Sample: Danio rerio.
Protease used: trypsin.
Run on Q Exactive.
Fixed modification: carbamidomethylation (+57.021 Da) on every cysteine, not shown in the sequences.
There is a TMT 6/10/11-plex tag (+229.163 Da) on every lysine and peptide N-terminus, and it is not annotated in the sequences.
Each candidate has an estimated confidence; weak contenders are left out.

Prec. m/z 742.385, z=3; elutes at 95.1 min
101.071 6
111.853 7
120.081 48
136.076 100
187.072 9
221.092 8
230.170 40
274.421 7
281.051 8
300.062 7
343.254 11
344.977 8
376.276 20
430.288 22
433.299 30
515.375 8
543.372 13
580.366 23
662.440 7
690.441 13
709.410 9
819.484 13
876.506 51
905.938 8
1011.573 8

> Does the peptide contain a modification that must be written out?
No, there is none to report.

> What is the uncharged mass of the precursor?
The neutral mass is 2224.133 Da, from (m/z − 1.00728) × 3.

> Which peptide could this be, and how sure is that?
ISLFEGYQYGEEFGK
Certainty: confident

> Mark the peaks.
376.276 -> y1 | 433.299 -> y2 | 580.366 -> y3 | 709.410 -> y4 | 343.254 -> b1 | 430.288 -> b2 | 543.372 -> b3 | 690.441 -> b4 | 819.484 -> b5 | 876.506 -> b6 | 515.375 -> a3 | 187.072 -> internal EG | 221.092 -> internal GY | 101.071 -> immonium Q | 120.081 -> immonium F | 136.076 -> immonium Y | 230.170 -> cleaved tag

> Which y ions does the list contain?
y1, y2, y3 and y4.

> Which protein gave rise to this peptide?
glutathione transferase (gstt1b, Q6PH41), residues 33 to 47.

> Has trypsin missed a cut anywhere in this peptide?
The peptide contains none.

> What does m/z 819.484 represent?
The ion observed at m/z 819.484 is b5. It represents the first 5 residues (ISLFE), charge 1+.